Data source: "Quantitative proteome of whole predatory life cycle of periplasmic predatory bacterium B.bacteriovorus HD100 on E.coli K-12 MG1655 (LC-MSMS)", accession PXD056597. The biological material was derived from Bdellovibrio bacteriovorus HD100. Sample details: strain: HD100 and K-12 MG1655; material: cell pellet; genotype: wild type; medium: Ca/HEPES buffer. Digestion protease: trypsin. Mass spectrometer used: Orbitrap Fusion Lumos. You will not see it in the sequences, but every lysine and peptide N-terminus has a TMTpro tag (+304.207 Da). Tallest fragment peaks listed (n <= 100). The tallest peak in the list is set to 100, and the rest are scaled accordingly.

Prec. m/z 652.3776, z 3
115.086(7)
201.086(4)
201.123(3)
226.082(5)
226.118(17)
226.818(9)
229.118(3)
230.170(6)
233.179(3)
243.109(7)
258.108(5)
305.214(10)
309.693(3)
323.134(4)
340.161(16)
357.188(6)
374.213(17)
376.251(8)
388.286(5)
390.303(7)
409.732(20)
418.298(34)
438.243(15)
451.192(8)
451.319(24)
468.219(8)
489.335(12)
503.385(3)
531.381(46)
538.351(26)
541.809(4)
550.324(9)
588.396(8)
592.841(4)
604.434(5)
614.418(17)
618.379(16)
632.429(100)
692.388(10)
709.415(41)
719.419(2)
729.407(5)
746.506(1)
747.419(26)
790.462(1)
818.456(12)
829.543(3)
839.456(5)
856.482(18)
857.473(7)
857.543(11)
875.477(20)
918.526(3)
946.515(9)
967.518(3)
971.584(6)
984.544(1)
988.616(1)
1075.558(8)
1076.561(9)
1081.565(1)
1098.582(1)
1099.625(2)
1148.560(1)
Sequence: LITPQNQFGNSK
Conf.: high
Calculated mass: 1954.1133 Da; Explained intensity: 59%; Bond coverage: 9 of 11; Neutral mass: 1954.111 Da
Peak labels: 451.32: y1, 538.35: y2, 709.42: y4, 856.48: y5, 984.54: y6, 1098.58: y7, 418.30: b1, 531.38: b2, 632.43: b3, 857.54: b5, 971.58: b6, 692.39: y4-NH3, 839.46: y5-NH3, 967.52: y6-NH3, 1081.57: y7-NH3, 614.42: b3-H2O, 390.30: a1, 503.39: a2, 604.43: a3, 829.54: a5, 226.12: PQ internal, 243.11: QN internal, 340.16: PQN internal, 468.22: PQNQ internal, 305.21: intact tag